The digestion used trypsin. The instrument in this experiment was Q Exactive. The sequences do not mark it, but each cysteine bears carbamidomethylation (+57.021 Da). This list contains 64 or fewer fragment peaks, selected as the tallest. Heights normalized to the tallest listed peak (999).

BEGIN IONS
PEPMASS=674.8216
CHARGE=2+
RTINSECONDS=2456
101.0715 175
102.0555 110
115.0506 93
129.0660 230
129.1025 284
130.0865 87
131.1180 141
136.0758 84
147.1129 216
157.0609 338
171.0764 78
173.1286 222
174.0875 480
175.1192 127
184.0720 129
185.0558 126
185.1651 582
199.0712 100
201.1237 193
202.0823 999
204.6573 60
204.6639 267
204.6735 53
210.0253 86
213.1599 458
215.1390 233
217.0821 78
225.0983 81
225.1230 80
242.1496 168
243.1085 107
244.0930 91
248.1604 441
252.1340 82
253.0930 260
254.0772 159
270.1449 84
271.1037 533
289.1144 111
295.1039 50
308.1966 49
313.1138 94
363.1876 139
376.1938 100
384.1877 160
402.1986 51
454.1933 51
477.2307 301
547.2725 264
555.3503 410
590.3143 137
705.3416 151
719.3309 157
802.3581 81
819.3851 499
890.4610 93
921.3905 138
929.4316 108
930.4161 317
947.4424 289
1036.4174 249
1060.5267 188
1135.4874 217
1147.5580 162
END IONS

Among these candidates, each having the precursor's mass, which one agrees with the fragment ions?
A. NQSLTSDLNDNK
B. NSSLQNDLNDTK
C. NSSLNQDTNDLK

Answer: B

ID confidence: 0.99
Identified fragments: 101.0715: imm(Q); 129.1025: y1-H2O; 130.0865: y1-NH3; 147.1129: y1; 173.1286: int(SL-CO); 174.0875: a2; 184.0720: b2-H2O; 185.0558: b2-NH3; 199.0712: int(DT-H2O); 201.1237: int(SL); 202.0823: b2; 217.0821: int(DT); 242.1496: int(LQ); 243.1085: int(QN); 248.1604: y2; 271.1037: b3-H2O; 289.1144: b3; 363.1876: y3; 384.1877: b4-H2O; 402.1986: b4; 477.2307: y4; 590.3143: y5; 705.3416: y6; 802.3581: y7-NH3; 819.3851: y7; 929.4316: y8-H2O; 930.4161: y8-NH3; 947.4424: y8; 1060.5267: y9; 1147.5580: y10